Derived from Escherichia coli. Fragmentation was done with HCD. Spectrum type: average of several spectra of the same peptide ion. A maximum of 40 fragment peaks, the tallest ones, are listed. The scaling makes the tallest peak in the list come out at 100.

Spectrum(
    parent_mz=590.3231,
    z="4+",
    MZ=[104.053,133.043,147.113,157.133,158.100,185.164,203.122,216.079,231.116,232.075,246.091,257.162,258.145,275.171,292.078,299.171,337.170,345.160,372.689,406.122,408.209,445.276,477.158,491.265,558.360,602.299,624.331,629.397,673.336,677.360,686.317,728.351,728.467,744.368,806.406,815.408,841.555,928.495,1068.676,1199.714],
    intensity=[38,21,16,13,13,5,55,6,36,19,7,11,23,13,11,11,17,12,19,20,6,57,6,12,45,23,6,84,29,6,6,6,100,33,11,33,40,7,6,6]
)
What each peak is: 147.113 y1, 275.171 y2, 445.276 y4, 558.360 y5, 629.397 y6, 728.467 y7, 841.555 y8, 1068.676 y10, 1199.714 y11, 231.116 b2, 602.299 b7, 673.336 b8, 744.368 b9, 815.408 b10, 928.495 b11, 257.162 y2-H2O, 258.145 y2-NH3, 203.122 a2, 232.075 internal-AC(cam), 246.091 internal-MN, 292.078 internal-C(cam)M, 299.171 internal-GLQ, 345.160 internal-IAC(cam), 406.122 internal-C(cam)MN, 477.158 internal-AC(cam)MN, 104.053 immonium M, 133.043 immonium C(cam)
Putative peptide: MVVSGAGAAAIAC(cam)MNLLVALGLQK
Conf.: almost certain
Not ruled out: -
Elemental formula: C102H180N28O29S3
Monoisotopic mass: 2357.2633 Da
Share of listed intensity explained: 86%
Bonds covered: 15 of 23
Protein: NADP-dependent malic enzyme (maeB, P76558)
Location: 190-213